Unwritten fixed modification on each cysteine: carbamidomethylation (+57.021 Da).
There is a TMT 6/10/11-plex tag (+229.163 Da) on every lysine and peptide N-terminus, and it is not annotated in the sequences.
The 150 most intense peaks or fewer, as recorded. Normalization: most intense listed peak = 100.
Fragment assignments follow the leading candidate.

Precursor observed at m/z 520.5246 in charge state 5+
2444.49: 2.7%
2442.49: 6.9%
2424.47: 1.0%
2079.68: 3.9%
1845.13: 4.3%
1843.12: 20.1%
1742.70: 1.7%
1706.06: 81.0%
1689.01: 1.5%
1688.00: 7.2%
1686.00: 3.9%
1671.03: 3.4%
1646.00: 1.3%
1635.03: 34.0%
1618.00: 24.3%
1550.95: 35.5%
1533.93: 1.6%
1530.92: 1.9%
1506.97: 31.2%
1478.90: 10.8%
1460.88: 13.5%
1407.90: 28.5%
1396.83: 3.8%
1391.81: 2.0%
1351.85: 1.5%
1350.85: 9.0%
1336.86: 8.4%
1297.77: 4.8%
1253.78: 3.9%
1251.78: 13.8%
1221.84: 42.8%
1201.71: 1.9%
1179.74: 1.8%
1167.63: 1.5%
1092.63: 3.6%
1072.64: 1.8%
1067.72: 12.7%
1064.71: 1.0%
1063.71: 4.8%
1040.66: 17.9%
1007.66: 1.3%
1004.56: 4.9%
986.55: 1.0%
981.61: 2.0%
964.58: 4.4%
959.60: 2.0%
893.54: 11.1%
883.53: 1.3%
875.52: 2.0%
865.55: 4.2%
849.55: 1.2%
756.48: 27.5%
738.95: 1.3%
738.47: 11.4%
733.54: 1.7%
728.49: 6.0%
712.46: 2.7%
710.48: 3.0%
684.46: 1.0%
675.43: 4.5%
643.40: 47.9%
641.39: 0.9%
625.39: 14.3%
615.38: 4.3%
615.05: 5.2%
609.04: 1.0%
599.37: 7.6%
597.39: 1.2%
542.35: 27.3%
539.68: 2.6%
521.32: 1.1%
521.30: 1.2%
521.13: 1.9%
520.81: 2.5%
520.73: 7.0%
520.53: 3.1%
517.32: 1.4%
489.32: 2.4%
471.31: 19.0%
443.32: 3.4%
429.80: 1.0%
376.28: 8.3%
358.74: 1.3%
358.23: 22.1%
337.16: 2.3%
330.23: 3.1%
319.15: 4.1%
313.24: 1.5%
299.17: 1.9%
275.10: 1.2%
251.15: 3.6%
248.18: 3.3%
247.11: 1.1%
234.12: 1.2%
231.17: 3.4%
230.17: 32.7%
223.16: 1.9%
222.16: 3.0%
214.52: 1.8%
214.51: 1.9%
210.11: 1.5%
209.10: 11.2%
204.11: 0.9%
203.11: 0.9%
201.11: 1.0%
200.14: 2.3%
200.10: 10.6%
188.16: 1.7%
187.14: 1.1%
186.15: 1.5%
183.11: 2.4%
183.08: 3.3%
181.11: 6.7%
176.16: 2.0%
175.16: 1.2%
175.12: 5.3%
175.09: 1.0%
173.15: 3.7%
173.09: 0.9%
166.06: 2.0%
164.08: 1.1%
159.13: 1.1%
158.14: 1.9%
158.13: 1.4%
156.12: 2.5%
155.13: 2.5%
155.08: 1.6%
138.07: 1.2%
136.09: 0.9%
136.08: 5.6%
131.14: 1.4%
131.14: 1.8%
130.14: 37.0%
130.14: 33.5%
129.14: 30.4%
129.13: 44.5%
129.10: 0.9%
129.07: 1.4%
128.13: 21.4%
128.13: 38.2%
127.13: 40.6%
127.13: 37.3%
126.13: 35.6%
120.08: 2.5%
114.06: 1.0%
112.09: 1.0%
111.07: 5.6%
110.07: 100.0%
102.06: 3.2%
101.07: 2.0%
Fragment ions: 376.28 (y1), 733.54 (y2), 1221.84 (y4), 1336.86 (y5), 1407.90 (y6), 1506.97 (y7), 1635.03 (y8), 1706.06 (y9), 1843.12 (y10), 615.05 (y10+++), 358.23 (b1), 471.31 (b2), 542.35 (b3), 643.40 (b4), 756.48 (b5), 893.54 (b6), 964.58 (b7), 1092.63 (b8), 1618.00 (y8-NH3), 625.39 (b4-H2O), 738.47 (b5-H2O), 330.23 (a1), 443.32 (a2), 728.49 (a5), 865.55 (a6), 520.53 (precursor^5), 155.08 (internal AT-H2O), 173.09 (internal AT), 181.11 (internal HA-CO), 200.10 (internal AQ), 209.10 (internal HA), 223.16 (internal LH-CO), 251.15 (internal LH), 299.17 (internal AQV), 337.16 (internal HAQ), 101.07 (Q immonium), 110.07 (H immonium), 230.17 (cleaved tag), 126.13 (reporter), 127.13 (reporter), 127.13 (reporter), 128.13 (reporter), 128.13 (reporter), 129.13 (reporter), 129.14 (reporter), 130.14 (reporter), 130.14 (reporter), 131.14 (reporter), 131.14 (reporter), 111.07 (H immonium isotope), 201.11 (internal AQ isotope), 210.11 (internal HA isotope), 231.17 (cleaved tag isotope), 520.73 (precursor^5 isotope), 615.38 (y10+++ isotope)
Top candidate: QIATLHAQVADMKKK - confident
Precursor mass error: +0.1 ppm | Explained intensity: 76% | Cleavages seen: 13 of 14 | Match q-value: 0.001 | Protein match: Myosin-9 (MYH9, P35579) | Residues the ladder does not order: M12-K13

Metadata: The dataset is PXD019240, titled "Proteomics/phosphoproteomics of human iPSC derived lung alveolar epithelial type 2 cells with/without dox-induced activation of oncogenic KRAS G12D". The sample originates from Homo sapiens. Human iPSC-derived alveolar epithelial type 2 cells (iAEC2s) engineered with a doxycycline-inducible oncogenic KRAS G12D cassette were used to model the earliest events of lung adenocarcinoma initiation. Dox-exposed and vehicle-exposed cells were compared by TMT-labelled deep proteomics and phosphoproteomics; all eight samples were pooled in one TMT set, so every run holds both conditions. Sample conditions: strain: iPSC line with NKX2-1 GFP and SFTPC tdTomato reporters; material: iPSC-derived alveolar epithelial type 2 cells; genotype: doxycycline-inducible KRAS G12D in AAVS1; extract: whole proteome; tmt mix: doxycycline vs vehicle. Enzymatic digestion was performed using trypsin. The instrument in this experiment was Q Exactive HF-X. The software merged each recognised isotope cluster into one peak at charge 1.